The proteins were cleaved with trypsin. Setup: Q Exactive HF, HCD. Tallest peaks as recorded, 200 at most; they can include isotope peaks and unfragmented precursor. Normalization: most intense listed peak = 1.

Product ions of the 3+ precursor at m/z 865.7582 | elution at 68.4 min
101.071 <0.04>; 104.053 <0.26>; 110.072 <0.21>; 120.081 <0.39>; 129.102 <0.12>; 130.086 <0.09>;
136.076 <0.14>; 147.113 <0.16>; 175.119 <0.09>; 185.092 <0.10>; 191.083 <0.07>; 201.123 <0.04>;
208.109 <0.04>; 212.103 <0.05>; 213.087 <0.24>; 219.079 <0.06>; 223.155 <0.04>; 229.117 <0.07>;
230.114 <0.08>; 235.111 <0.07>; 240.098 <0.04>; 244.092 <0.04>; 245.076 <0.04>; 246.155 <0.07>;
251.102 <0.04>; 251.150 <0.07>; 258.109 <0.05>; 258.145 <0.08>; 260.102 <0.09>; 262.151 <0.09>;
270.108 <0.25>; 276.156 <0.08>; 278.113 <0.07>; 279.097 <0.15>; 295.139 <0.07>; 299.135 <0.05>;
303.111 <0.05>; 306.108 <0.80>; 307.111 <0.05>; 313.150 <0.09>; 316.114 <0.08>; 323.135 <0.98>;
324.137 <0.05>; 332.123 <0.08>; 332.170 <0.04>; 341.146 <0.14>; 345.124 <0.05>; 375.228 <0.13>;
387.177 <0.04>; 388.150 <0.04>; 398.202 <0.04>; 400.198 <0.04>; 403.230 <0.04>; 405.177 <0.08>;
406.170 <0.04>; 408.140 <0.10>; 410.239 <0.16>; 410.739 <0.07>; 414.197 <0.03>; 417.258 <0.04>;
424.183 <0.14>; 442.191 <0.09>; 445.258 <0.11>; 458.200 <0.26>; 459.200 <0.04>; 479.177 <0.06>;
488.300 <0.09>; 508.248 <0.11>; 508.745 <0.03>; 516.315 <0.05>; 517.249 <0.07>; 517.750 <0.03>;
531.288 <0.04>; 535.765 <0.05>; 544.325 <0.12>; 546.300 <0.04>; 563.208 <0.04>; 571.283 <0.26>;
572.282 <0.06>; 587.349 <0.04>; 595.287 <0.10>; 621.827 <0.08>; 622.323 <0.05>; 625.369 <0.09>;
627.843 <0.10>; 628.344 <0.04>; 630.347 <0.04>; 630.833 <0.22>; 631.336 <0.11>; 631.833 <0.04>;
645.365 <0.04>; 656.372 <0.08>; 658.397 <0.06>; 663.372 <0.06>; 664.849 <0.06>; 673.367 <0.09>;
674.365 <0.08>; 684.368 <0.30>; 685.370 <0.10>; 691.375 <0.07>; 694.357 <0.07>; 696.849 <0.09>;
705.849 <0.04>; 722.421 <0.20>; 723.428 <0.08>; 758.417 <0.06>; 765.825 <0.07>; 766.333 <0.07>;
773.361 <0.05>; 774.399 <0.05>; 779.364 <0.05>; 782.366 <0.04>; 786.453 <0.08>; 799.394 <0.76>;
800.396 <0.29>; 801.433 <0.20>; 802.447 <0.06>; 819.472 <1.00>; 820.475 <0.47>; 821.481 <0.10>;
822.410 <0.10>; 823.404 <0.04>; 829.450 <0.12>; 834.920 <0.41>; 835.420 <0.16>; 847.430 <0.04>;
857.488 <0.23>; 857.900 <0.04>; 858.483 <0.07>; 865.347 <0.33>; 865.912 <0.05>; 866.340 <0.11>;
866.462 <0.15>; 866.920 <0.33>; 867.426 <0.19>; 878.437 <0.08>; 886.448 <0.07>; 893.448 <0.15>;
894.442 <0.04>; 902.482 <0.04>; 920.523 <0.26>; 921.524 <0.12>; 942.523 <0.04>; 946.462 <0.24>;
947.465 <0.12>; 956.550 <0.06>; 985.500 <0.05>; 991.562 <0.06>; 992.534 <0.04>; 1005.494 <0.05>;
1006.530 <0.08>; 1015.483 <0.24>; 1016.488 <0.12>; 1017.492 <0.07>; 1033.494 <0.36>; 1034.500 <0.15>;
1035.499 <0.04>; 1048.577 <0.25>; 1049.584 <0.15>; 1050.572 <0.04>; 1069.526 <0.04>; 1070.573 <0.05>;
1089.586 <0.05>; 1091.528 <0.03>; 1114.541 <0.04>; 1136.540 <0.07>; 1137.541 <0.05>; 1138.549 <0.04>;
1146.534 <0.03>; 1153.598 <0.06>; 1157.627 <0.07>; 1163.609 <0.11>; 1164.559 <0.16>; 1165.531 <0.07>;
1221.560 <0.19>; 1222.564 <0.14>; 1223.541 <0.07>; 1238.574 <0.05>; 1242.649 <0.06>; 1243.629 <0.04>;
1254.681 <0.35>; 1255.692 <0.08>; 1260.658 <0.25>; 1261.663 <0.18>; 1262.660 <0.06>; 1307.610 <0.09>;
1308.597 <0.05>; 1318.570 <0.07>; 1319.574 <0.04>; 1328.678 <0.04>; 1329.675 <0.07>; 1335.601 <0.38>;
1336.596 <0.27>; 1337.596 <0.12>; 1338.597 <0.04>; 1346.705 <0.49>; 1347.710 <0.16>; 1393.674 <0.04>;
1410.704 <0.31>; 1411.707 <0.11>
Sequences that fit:
- RGEDIIDFSMGNPDGATPPHIVEK - 0.99
Molecular formula: C112H175N31O38S
Calculated monoisotopic mass: 2594.2435 Da
Matched intensity: 54%
Backbone bonds with an ion: 18 of 23
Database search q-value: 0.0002
Order not fixed by the main ion series: R1-D4, M10-G11, H20-I21
Explained peaks: 147.113 is y1, 276.156 is y2, 375.228 is y3, 625.369 is y5, 722.421 is y6, 819.472 is y7, 410.239 is y7++, 920.523 is y8, 991.562 is y9, 1048.577 is y10, 1163.609 is y11, 1260.658 is y12, 630.833 is y12++, 1069.526 is y20++, 458.200 is b4, 571.283 is b5, 684.368 is b6, 799.394 is b7, 400.198 is b7++, 946.462 is b8, 1033.494 is b9, 517.249 is b9++, 1221.560 is b11, 1335.601 is b12, 129.102 is y1-H2O, 130.086 is y1-NH3, 258.145 is y2-H2O, 802.447 is y7-NH3, 1242.649 is y12-H2O, 1243.629 is y12-NH3, 621.827 is y12-H2O++, 782.366 is b7-NH3, 1015.483 is b9-H2O, 508.248 is b9-H2O++, 1146.534 is b10-H2O, 1318.570 is b12-NH3, 765.825 is b14-NH3++, 656.372 is a6, 1005.494 is a9, 1307.610 is a12, 185.092 is internal PD-CO, 191.083 is internal SM-CO, 201.123 is internal DI-CO, 212.103 is internal NP, 213.087 is internal PD, 219.079 is internal SM, 223.155 is internal HI-CO, 229.117 is internal DI, 230.114 is internal GAT, 244.092 is internal DGA, 245.076 is internal ED, 251.150 is internal HI, 270.108 is internal PDG, 303.111 is internal MGN, 332.170 is internal PPH, 341.146 is internal PDGA, 442.191 is internal PDGAT, 445.258 is internal PPHI, 544.325 is internal PPHIV, 673.367 is internal PPHIVE, 104.053 is M immonium, 110.072 is H immonium, 120.081 is F immonium, 410.739 is y7++ isotope, 459.200 is b4 isotope, 508.745 is b9-H2O++ isotope, 517.750 is b9++ isotope, 572.282 is b5 isotope, 622.323 is y12-H2O++ isotope, 631.336 is y12++ isotope, 631.833 is y12++ 2nd isotope, 674.365 is internal PPHIVE isotope, 685.370 is b6 isotope, 723.428 is y6 isotope, 766.333 is b14-NH3++ isotope, 800.396 is b7 isotope, 820.475 is y7 isotope, 821.481 is y7 2nd isotope, 921.524 is y8 isotope, 947.465 is b8 isotope, 1016.488 is b9-H2O isotope, 1017.492 is b9-H2O 2nd isotope, 1034.500 is b9 isotope, 1035.499 is b9 2nd isotope, 1049.584 is y10 isotope, 1222.564 is b11 isotope, 1261.663 is y12 isotope, 1262.660 is y12 2nd isotope, 1319.574 is b12-NH3 isotope, 1336.596 is b12 isotope, 1337.596 is b12 2nd isotope, 1338.597 is b12 3rd isotope